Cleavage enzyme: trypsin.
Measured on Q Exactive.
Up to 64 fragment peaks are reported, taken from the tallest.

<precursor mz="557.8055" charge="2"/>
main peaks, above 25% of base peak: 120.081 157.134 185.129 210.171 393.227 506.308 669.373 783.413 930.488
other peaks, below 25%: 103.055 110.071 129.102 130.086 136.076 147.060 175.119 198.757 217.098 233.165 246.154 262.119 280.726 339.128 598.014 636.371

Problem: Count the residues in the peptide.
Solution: Number of residues: 9.

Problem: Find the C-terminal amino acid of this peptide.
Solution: R, arginine.

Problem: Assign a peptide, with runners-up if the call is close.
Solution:
  ALFNYLFAR	near certain

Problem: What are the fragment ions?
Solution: 120.08: imm. F | 136.08: imm. Y | 157.13: a_2 | 175.12: y_1 | 185.13: b_2 | 246.15: y_2 | 262.12: int FN | 393.23: y_3 | 506.31: y_4 | 669.37: y_5 | 783.41: y_6 | 930.49: y_7

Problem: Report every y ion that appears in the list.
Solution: y1, y2, y3, y4, y5, y6 and y7.